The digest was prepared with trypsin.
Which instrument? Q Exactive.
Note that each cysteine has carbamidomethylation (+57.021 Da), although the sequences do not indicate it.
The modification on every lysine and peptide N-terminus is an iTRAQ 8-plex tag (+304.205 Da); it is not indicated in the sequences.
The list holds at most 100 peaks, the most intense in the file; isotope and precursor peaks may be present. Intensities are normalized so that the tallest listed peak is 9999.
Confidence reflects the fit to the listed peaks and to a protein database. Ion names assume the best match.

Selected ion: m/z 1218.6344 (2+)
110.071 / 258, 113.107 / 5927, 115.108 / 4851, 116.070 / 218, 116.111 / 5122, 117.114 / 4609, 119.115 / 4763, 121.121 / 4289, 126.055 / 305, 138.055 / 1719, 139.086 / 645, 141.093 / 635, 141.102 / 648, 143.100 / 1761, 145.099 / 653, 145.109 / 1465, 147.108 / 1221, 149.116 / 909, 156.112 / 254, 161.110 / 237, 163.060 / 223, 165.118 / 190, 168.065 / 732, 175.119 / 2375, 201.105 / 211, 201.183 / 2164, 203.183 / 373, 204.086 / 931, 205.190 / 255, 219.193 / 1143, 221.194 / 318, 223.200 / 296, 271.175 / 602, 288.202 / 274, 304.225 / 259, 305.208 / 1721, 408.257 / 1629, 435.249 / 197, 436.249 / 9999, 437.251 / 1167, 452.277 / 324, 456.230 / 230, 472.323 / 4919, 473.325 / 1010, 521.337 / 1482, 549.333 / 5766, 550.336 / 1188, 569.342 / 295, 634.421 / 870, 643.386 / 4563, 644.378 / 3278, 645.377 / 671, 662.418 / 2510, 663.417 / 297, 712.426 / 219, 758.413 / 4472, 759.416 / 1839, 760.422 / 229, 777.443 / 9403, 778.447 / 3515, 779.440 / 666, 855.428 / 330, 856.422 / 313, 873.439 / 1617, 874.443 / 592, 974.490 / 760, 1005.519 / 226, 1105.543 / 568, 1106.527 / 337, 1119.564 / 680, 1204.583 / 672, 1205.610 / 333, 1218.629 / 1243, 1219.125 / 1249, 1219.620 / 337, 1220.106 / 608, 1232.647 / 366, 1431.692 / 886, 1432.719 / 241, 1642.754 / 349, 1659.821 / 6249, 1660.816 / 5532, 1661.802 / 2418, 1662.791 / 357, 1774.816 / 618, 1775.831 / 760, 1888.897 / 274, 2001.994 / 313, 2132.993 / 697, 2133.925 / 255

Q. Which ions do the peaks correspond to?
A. 113.107 = reporter ion, 115.108 = reporter ion, 116.111 = reporter ion, 117.114 = reporter ion, 119.115 = reporter ion, 121.121 = reporter ion, 175.119 = y(1), 271.175 = y(2)-NH3, 288.202 = y(2), 408.257 = a(1), 436.249 = b(1), 437.251 = b(1) isotope, 472.323 = y(4), 473.325 = y(4) isotope, 521.337 = a(2), 549.333 = b(2), 550.336 = b(2) isotope, 569.342 = y(5)-NH3, 634.421 = a(3), 643.386 = y(6), 662.418 = b(3), 663.417 = b(3) isotope, 758.413 = y(7), 759.416 = y(7) isotope, 760.422 = y(7) 2nd isotope, 777.443 = b(4), 778.447 = b(4) isotope, 855.428 = y(8)-H2O, 856.422 = y(8)-NH3, 873.439 = y(8), 874.443 = y(8) isotope, 974.490 = y(9), 1005.519 = b(6), 1105.543 = y(10), 1119.564 = b(8), 1204.583 = y(11), 1218.629 = parent++, 1219.125 = parent++ isotope, 1219.620 = parent++ 2nd isotope, 1232.647 = b(9), 1642.754 = y(16)-NH3, 1659.821 = y(16), 1660.816 = y(16) isotope, 1774.816 = y(17), 1775.831 = b(14)-H2O

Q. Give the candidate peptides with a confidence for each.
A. MLLDPMGGIVMTN[+0.9840]DGNAILR (very likely, 95%)

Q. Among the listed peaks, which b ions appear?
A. b1, b2, b3, b4, b6, b8 and b9.

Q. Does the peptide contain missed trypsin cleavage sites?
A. Missed cleavages: none.

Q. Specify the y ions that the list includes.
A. y1, y2, y4, y6, y7, y8, y9, y10, y11, y16 and y17.